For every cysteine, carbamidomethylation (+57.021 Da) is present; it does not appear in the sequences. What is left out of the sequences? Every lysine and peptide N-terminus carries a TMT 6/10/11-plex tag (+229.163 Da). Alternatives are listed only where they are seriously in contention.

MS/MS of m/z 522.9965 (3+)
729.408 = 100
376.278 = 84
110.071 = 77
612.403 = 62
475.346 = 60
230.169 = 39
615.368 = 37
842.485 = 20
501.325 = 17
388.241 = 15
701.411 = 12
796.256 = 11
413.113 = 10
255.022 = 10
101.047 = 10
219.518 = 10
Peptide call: GTINNLIHVK
Confidence: 0.99
PTMs: only the fixed ones | Molecular formula: C65[13C]8H125N17[15N]2O18 | Mass error: +1.1 ppm | Matched intensity: 88% | Backbone bonds with an ion: 7 of 9 | Organism: Homo sapiens | Precursor neutral mass: 1565.968 Da
Explained peaks: 110.071 is H immonium; 230.169 is whole tag; 376.278 is y1; 388.241 is b2; 475.346 is y2; 501.325 is b3; 612.403 is y3; 615.368 is b4; 701.411 is a5; 729.408 is b5

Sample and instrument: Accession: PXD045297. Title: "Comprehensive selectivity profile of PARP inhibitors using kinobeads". Source species: Homo sapiens. Sample conditions: material: lysate mix of HEK293, K-562, HepG2 cells and placenta; method: kinobeads pull-down, TMT labelled. Digestion protease: trypsin.